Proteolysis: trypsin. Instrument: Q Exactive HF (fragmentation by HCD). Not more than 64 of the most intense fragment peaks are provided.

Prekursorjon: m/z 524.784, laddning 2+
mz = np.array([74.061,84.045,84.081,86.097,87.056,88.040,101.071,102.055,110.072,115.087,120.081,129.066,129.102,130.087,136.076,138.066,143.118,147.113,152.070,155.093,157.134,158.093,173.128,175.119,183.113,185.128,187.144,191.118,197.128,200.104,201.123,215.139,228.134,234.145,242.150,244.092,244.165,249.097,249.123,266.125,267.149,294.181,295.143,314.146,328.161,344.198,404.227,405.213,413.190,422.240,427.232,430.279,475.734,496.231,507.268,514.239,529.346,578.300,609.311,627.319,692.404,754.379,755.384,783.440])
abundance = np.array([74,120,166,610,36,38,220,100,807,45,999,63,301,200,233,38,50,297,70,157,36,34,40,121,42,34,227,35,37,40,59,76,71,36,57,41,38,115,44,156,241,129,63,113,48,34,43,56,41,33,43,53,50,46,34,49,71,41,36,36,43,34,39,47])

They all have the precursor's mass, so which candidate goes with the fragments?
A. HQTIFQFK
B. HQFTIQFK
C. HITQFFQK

HQFTIQFK, labeled B. A count of matched b and y ions gives 7 for A, 9 for B and 3 for C.

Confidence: secure
Assignments: 147.113 = y1 +K | 294.181 = y2 +F | 422.240 = y3 +Q | 783.440 = y6 +FTI | 266.125 = b2 +HQ | 413.190 = b3 +F | 514.239 = b4 +T | 627.319 = b5 +I | 755.384 = b6 +Q | 129.102 = y1-H2O | 130.087 = y1-NH3 | 404.227 = y3-H2O | 405.213 = y3-NH3 | 249.097 = b2-NH3 | 496.231 = b4-H2O | 609.311 = b5-H2O | 187.144 = int TI-CO | 197.128 = int TI-H2O | 215.139 = int TI | 242.150 = int IQ | 249.123 = int FT | 74.061 = imm(T) | 84.045 = imm(Q-NH3) | 84.081 = imm(K-NH3) | 86.097 = imm(L/I) | 101.071 = imm(Q) | 110.072 = imm(H) | 120.081 = imm(F)